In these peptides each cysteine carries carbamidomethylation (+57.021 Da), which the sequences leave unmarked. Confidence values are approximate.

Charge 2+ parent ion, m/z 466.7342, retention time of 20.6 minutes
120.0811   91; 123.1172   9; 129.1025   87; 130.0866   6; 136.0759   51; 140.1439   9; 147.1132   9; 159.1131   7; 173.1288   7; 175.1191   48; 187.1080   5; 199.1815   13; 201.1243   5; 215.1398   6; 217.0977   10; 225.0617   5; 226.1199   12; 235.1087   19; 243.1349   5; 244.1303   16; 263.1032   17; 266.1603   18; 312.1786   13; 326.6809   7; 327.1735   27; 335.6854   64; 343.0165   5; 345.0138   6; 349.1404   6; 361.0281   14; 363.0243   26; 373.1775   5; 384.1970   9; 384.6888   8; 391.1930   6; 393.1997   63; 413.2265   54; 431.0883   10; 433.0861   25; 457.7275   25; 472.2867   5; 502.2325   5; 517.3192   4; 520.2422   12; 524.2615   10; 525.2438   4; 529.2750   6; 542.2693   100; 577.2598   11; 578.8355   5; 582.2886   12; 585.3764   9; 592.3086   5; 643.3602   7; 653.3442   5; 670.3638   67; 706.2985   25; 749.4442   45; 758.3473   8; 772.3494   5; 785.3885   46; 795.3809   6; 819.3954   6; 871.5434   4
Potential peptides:
#1 FDKETHR 99%
Modified residues: none; Chemical formula: C40H61N13O13; Calculated mass: 931.4512 Da; Error: +2.9 ppm; Observed mass: 931.454 Da; Cleavage: one end was not made by the enzyme
Marked peaks: 120.0811 immonium F, 175.1191 y(1), 235.1087 a(2), 244.1303 internal DK, 263.1032 b(2), 312.1786 y(2), 326.6809 y(5)-H2O²⁺, 327.1735 y(5)-NH3²⁺, 335.6854 y(5)²⁺, 384.1970 y(6)-H2O²⁺, 384.6888 y(6)-NH3²⁺, 393.1997 y(6)²⁺, 413.2265 y(3), 457.7275 parent-H2O²⁺, 502.2325 b(4)-H2O, 520.2422 b(4), 524.2615 y(4)-H2O, 525.2438 y(4)-NH3, 542.2693 y(4), 653.3442 y(5)-NH3, 670.3638 y(5), 758.3473 b(6), 785.3885 y(6)

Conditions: Peptides were generated by digestion with trypsin. The mass spectrometer used was LTQ Orbitrap Elite, with HCD as the fragmentation method.